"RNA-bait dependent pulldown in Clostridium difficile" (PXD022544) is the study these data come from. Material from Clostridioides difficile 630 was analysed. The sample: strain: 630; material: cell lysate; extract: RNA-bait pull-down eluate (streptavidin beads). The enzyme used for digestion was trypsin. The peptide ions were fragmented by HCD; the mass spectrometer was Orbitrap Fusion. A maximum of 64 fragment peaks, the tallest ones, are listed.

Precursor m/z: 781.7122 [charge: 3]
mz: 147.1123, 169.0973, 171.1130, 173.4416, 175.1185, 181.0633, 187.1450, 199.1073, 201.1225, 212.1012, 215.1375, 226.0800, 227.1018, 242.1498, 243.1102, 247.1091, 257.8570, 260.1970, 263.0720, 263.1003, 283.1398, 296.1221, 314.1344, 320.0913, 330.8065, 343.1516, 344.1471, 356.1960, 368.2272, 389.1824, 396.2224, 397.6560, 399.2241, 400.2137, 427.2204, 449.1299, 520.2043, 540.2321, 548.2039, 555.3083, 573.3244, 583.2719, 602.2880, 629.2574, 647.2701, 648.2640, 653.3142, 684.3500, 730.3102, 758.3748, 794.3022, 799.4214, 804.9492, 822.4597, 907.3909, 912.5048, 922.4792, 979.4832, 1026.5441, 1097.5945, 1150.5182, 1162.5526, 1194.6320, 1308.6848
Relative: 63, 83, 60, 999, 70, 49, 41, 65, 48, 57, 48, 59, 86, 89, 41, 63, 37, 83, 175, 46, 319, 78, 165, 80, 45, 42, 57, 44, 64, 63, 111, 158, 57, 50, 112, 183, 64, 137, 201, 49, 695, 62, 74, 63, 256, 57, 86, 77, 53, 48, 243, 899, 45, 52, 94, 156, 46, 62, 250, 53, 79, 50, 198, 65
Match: M[+15.9949]DGEVVM[+15.9949]IQNPANLPEPSEIK
Confidence: secure
Runners-up: n/a
Theoretical neutral mass: 2342.1134 Da
Precursor error: +0.6 ppm
Intensity explained: 70%
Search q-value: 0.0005
Protein match: Elongation factor 4 (lepA, Q182F4)
Protein positions: 381-401
Species: Clostridioides difficile
Measured neutral mass: 2342.115 Da
Residues whose order the peaks leave open: M1-D2, P15-E16, P17-E19
Fragment matches: y7 799.4214, y5 573.3244, int NPA 283.1398, b6 647.2701, y9 1026.5441, b7 794.3022, b5 548.2039, y11 1194.6320, b4 449.1299, b2 263.0720, int EPS 314.1344, y8 912.5048, int PEPSE 540.2321, int PSEI 427.2204, int PANL 396.2224, b8 907.3909, int IQ 242.1498, int PE 227.1018, int PEPSEI 653.3142, y2 260.1970, int PA 169.0973, b3 320.0913, int EPS-H2O 296.1221, y6-H2O 684.3500, int PE-CO 199.1073, y12 1308.6848, a5 520.2043, int M[+15.9949]IQ 389.1824, y1 147.1123, b6-H2O 629.2574, int VM[+15.9949] 247.1091, b6-CH4SO 583.2719, int NP 212.1012, y10 1097.5945, b7-CH4SO 730.3102, y7++ 400.2137, y5-H2O 555.3083, int IQN 356.1960, int QN 243.1102